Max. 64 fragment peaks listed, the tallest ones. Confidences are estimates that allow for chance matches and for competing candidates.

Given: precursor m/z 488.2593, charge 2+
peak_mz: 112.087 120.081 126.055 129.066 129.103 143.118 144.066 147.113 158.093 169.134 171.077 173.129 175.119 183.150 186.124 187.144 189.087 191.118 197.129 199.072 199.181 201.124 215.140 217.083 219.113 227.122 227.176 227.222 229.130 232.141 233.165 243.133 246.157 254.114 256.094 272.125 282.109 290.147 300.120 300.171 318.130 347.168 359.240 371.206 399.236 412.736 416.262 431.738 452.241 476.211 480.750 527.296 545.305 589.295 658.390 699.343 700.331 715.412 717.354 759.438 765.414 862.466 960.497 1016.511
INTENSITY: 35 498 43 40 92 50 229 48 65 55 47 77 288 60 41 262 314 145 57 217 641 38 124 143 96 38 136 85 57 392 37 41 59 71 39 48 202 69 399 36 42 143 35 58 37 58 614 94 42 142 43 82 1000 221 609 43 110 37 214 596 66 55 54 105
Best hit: DTTLEGLAR (confidence 99%)
Formula: C40H70N12O16; Calculated mass: 974.5033 Da; Mass error: +0.8 ppm; Matched intensity: 51%; Cleavages seen: 7 of 8; Protein: Trifunctional enzyme subunit alpha, mitochondrial (hadhaa, A7YT47); Taxon: Danio rerio; Order not fixed by the main ion series: D1-T2
What each peak is: imm R-NH3 at 112.087, y(1)-NH3 at 158.093, y(1) at 175.119, internal TL-CO at 187.144, a(2) at 189.087, internal TL-H2O at 197.129, b(2)-H2O at 199.072, internal TL at 215.140, b(2) at 217.083, y(2)-NH3 at 229.130, internal LE at 243.133, y(2) at 246.157, b(3)-H2O at 300.120, b(3) at 318.130, y(3) at 359.240, y(4)-NH3 at 399.236, y(4) at 416.262, y(5)-H2O at 527.296, y(5) at 545.305, y(6) at 658.390, y(7) at 759.438

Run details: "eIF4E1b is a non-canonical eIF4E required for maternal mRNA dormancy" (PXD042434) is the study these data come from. The sample analysed here came from Danio rerio. Digestion of the proteins employed trypsin. Ion dissociation was performed by HCD.